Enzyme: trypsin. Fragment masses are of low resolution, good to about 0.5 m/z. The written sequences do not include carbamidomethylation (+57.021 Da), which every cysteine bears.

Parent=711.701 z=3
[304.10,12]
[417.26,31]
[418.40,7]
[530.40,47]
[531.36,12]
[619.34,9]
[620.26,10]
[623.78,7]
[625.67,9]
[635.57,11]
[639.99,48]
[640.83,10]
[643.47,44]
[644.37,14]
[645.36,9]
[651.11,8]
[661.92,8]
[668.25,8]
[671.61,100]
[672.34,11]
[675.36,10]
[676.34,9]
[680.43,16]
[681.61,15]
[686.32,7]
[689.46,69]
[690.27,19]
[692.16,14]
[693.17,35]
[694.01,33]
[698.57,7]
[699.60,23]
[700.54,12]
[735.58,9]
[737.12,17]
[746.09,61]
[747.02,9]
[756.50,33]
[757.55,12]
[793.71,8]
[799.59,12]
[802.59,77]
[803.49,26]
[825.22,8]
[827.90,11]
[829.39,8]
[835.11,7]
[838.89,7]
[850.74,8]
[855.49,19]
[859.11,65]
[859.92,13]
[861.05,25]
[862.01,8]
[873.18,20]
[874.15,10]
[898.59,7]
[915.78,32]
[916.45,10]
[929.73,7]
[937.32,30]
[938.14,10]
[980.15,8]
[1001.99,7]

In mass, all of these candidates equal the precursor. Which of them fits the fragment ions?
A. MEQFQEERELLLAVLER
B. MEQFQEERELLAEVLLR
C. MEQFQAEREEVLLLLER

(C)
Matched fragment ions of the b and y series: 12 for A, 8 for B and 20 for C.

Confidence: 0.99
Annotated peaks: 304.10 [y2+], 417.26 [y3+], 530.40 [y4+], 643.47 [y5+], 756.50 [y6+], 855.49 [y7+], 635.57 [y10++], 735.58 [y12++], 799.59 [y13++], 873.18 [y14++], 937.32 [y15++], 1001.99 [y16++], 668.25 [y16+++], 639.99 [b10++], 689.46 [b11++], 746.09 [b12++], 802.59 [b13++], 859.11 [b14++], 915.78 [b15++], 980.15 [b16++], 680.43 [b11-H2O++], 418.40 [y3+ 13C], 531.36 [y4+ 13C], 644.37 [y5+ 13C], 757.55 [y6+ 13C]